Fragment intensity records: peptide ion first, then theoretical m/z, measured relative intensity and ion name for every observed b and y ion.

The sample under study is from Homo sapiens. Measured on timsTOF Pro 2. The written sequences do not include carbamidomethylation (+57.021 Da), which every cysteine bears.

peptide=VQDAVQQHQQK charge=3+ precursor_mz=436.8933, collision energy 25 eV
403.230 : 100.0 = y3
448.241 : 6.8 = y7^2
483.759 : 60.2 = y8^2
540.289 : 58.1 = y4
541.273 : 77.7 = y9^2
605.302 : 22.3 = y10^2
668.347 : 91.2 = y5
796.406 : 83.1 = y6
895.474 : 29.1 = y7
966.512 : 18.9 = y8
1081.538 : 44.6 = y9

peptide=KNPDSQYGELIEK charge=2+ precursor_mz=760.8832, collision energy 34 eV
502.324 : 88.7 = y4
542.257 : 90.4 = b5
890.400 : 33.0 = b8
979.509 : 100.0 = y8
1019.443 : 7.8 = b9
1066.542 : 72.2 = y9
1181.568 : 78.3 = y10
1278.621 : 62.6 = y11

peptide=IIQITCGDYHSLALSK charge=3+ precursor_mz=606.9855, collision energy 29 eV
234.145 : 55.1 = y2
355.234 : 39.6 = b3
418.266 : 53.5 = y4
517.269 : 34.8 = y9^2
545.780 : 59.9 = y10^2
569.366 : 50.8 = b5
618.382 : 30.0 = y6
625.795 : 32.1 = y11^2
676.319 : 69.0 = y12^2
732.861 : 100.0 = y13^2
796.891 : 93.6 = y14^2
853.433 : 41.7 = y15^2
901.445 : 25.1 = b8
1090.553 : 54.0 = y10
1250.583 : 42.8 = y11
1351.631 : 35.3 = y12

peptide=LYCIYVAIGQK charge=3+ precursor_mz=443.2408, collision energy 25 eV
223.142 : 100.0 = y4^2
275.171 : 57.6 = y2
308.195 : 7.2 = y6^2
332.193 : 88.0 = y3
437.185 : 75.2 = b3
445.277 : 78.4 = y4
516.314 : 48.0 = y5
550.269 : 52.0 = b4
615.382 : 68.8 = y6
778.446 : 61.6 = y7

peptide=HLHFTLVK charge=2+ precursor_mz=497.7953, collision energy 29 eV
246.181 : 65.5 = y2
251.150 : 62.4 = b2
460.313 : 68.6 = y4
535.278 : 35.1 = b4
607.381 : 55.2 = y5
636.325 : 24.2 = b5
744.440 : 100.0 = y6
749.409 : 53.6 = b6
848.478 : 47.4 = b7
857.524 : 25.3 = y7

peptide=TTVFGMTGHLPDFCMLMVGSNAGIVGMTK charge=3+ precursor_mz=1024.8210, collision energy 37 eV
379.201 : 75.3 = y3
436.222 : 54.3 = y4
449.239 : 28.4 = b4
506.261 : 59.9 = b5
535.291 : 41.4 = y5
632.823 : 100.0 = y13^2
637.301 : 47.5 = b6
705.396 : 34.0 = y7
738.349 : 60.5 = b7
776.433 : 39.5 = y8
782.850 : 40.7 = b14^2
795.371 : 35.8 = b8
848.370 : 5.6 = b15^2
890.476 : 25.3 = y9
904.912 : 55.6 = b16^2
970.432 : 57.4 = b17^2
977.508 : 37.0 = y10
1019.966 : 37.6 = b18^2
1034.530 : 39.5 = y11
1048.477 : 46.3 = b19^2
1133.598 : 15.4 = y12
1168.057 : 30.2 = y22^2
1184.533 : 56.8 = b22^2
1264.639 : 22.8 = y13
1269.586 : 57.4 = b24^2

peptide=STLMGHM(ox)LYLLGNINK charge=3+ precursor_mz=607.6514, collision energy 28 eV
261.156 : 60.1 = y2
374.240 : 68.4 = y3
525.741 : 51.3 = b9^2
545.304 : 100.0 = y5
582.283 : 65.8 = b10^2
658.388 : 51.9 = y6
760.392 : 94.3 = y13^2
771.472 : 69.6 = y7
774.327 : 58.3 = b7
816.934 : 64.6 = y14^2
887.411 : 32.9 = b8
934.536 : 49.4 = y8
1050.475 : 86.1 = b9
1163.559 : 30.4 = b10

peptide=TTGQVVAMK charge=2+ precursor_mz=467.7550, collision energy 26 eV
349.190 : 48.9 = y3
448.259 : 60.9 = y4
547.327 : 36.8 = y5
675.386 : 88.0 = y6
732.407 : 100.0 = y7
833.455 : 62.4 = y8

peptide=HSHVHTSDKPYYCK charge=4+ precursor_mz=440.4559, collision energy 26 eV
307.143 : 76.5 = y2
365.665 : 97.4 = y5^2
393.686 : 85.6 = b7^2
451.199 : 63.4 = b8^2
461.226 : 58.8 = b4
470.207 : 37.3 = y3
515.247 : 58.2 = b9^2
530.742 : 100.0 = y8^2
581.266 : 49.0 = y9^2
598.284 : 58.8 = b5
633.270 : 55.6 = y4
649.795 : 88.2 = y10^2
699.330 : 59.5 = y11^2
730.323 : 45.1 = y5
901.391 : 45.8 = b8

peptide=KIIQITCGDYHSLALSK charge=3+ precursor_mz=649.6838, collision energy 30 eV
347.229 : 41.3 = y3
355.270 : 35.5 = b3
378.224 : 76.2 = y7^2
459.756 : 47.1 = y8^2
596.413 : 44.8 = b5
618.382 : 54.6 = y6
665.335 : 66.8 = b11^2
676.319 : 55.2 = y12^2
697.461 : 52.9 = b6
755.441 : 47.1 = y7
796.891 : 100.0 = y14^2
853.433 : 75.6 = y15^2
857.453 : 66.8 = b15^2
909.975 : 46.5 = y16^2
918.504 : 48.8 = y8
1029.540 : 20.3 = b9
1090.553 : 52.3 = y10
1192.603 : 39.0 = b10

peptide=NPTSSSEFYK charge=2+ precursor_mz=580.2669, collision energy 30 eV
310.176 : 74.1 = y2
400.183 : 100.0 = b4
457.245 : 42.8 = y3
586.287 : 41.1 = y4
673.319 : 59.8 = y5
760.351 : 70.6 = y6
847.383 : 91.9 = y7
948.431 : 46.4 = y8
1045.484 : 66.9 = y9

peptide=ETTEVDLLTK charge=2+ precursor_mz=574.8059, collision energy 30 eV
589.356 : 100.0 = y5
688.424 : 91.3 = y6
788.367 : 57.5 = b7
817.467 : 46.9 = y7
918.514 : 75.6 = y8
1002.499 : 70.0 = b9
1019.562 : 32.5 = y9

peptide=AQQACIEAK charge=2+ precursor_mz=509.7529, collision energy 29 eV
347.193 : 50.3 = y3
399.199 : 61.1 = b4
460.277 : 64.4 = y4
559.229 : 47.8 = b5
620.307 : 50.3 = y5
672.313 : 64.4 = b6
691.344 : 100.0 = y6
819.403 : 73.9 = y7